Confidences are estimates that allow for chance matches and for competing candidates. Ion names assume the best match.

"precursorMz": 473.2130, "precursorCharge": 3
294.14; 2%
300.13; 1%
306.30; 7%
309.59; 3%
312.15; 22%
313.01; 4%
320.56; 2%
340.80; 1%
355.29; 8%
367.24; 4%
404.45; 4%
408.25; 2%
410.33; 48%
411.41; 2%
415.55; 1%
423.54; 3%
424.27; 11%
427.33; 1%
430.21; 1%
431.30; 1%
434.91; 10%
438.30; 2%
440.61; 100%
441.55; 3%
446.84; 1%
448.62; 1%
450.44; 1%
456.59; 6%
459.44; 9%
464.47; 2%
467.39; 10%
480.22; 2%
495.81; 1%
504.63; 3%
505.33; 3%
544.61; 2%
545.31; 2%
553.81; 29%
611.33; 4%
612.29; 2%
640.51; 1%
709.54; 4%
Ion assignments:
306.30 → y5²⁺
312.15 → y2
355.29 → b4-H3PO4²⁺
367.24 → b1
440.61 → prec-H3PO4³⁺
467.39 → prec-H2O³⁺
480.22 → b2
504.63 → b7-H3PO4²⁺
553.81 → b7²⁺
611.33 → y5
612.29 → y5 M+1
Peptide call: [TMT6plex]-HLC[Carbamidomethyl]S[Phospho]PSDHR - 99%
Mods: a TMT 6/10/11-plex tag on the N-terminus, carbamidomethylation on C3 and phosphorylation on S4 | Neutral mass: 1416.617 Da | Order taken from the database: C3-S4, P5-D7, H8-R9

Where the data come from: Taxonomy: Mus musculus. Sample details: material: striatum; treatment: L-DOPA; extract: phosphopeptide enrichment (Fe-NTA). Proteolysis: trypsin. The mass spectrometer used was Orbitrap Fusion, with CID as the fragmentation method. Fragments were measured at unit resolution, so match them within 0.5 m/z.